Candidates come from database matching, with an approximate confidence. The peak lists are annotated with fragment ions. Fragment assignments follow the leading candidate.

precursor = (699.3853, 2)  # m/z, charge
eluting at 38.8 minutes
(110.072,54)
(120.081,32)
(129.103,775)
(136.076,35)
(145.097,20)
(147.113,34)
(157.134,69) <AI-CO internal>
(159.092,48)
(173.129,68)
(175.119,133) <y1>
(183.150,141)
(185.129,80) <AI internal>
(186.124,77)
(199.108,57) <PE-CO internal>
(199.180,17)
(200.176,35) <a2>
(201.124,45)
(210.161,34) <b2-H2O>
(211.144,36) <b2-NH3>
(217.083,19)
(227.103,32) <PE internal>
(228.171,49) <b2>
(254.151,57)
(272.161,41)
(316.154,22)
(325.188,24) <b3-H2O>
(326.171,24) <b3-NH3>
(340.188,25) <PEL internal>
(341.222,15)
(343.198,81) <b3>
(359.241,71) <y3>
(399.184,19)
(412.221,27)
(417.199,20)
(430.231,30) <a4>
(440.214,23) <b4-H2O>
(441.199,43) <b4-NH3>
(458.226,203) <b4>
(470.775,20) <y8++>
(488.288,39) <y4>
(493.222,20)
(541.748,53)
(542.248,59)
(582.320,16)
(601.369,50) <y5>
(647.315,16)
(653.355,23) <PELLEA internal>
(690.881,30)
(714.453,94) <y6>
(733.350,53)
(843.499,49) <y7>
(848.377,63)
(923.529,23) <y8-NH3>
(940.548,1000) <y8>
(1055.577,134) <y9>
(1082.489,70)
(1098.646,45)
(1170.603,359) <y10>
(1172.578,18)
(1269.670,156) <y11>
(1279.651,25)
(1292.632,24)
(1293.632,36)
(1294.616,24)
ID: KVDDPELLEAIR (very high, 99%)
Modifications: none
Precursor error: -0.1 ppm
Share of listed intensity explained: 59%
Cleavages seen: 10 of 11
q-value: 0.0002
Residues whose order the peaks leave open: A10-I11

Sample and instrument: Peptides were produced with trypsin as the protease. Fragment ions were generated by HCD.